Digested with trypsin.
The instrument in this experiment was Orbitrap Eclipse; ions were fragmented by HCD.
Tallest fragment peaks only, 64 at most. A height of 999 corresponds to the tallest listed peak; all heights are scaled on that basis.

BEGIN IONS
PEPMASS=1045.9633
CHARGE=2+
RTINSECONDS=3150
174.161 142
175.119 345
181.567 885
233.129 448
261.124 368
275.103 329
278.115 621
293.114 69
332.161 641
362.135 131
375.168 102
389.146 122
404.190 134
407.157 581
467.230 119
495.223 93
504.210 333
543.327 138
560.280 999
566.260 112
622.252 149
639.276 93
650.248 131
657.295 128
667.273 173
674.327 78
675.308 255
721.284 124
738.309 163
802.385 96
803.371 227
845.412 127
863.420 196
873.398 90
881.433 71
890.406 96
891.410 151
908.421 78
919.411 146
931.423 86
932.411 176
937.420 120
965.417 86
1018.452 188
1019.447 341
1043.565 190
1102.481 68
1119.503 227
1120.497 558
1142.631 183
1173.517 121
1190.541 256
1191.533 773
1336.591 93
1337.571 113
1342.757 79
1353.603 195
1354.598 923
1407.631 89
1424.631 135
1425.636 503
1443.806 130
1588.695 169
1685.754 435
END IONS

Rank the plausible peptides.
[Acetyl]-SYNPYAYATSEQNGVNDR 0.99

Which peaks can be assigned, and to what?
175.12,y1
275.10,b2-18
293.11,b2
332.16,int PYA
375.17,int YNP
389.15,b3-18
404.19,y3
407.16,b3
495.22,int PYAY
504.21,b4
560.28,y5
566.26,int PYAYA
639.28,a5
650.25,b5-17
657.30,y6-17
667.27,b5
674.33,y6
721.28,b6-17
738.31,b6
802.39,y7
931.42,y8
1018.45,y9
1102.48,y10-17
1119.50,y10
1173.52,y11-17
1190.54,y11
1336.59,y12-17
1353.60,y12
1424.63,y13

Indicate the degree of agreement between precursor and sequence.
Against the calculated m/z of 1045.9561, the error is +6.8 ppm.